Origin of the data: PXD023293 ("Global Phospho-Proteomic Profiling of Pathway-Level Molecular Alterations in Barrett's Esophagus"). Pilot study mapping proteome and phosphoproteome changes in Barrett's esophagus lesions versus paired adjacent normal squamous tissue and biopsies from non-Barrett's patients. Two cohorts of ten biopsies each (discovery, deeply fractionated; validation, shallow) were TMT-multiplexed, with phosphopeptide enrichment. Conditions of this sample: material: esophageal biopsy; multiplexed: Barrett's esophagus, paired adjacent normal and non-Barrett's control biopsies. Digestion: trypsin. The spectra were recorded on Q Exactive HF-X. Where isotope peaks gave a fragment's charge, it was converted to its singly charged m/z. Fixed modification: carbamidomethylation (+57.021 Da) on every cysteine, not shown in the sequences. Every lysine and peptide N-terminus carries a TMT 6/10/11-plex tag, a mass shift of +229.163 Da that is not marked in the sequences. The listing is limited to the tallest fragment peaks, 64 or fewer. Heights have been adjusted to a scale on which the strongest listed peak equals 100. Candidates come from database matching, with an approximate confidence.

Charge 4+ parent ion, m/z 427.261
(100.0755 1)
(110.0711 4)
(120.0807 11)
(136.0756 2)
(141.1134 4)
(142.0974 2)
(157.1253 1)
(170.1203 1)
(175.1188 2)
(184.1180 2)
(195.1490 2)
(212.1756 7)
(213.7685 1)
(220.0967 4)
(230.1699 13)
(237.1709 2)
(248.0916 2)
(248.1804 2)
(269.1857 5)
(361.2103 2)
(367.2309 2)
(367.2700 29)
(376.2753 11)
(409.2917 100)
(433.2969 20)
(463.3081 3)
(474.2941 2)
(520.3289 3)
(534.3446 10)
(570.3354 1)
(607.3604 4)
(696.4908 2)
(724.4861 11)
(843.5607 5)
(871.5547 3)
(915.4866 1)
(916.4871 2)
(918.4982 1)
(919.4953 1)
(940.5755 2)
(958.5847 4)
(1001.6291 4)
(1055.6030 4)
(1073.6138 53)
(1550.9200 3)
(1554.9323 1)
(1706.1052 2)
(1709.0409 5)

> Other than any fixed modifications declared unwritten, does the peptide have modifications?
No reportable modification.

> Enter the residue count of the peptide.
Number of residues: 9.

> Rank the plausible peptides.
HKFSDVTGK
Confidence: very strong
Not ruled out: none close

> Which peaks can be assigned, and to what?
ion	m/z
y1	376.2753
y2	433.2969
y3	534.3446
b1	367.2309
b1 2+	184.1180
b2	724.4861
b3	871.5547
b4	958.5847
b5	1073.6138
b4-H2O	940.5755
b5-H2O	1055.6030
a2	696.4908
a3	843.5607
imm. H	110.0711
imm. F	120.0807
whole tag	230.1699

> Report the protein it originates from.
Myoferlin (MYOF, Q9NZM1), residues 883 to 891.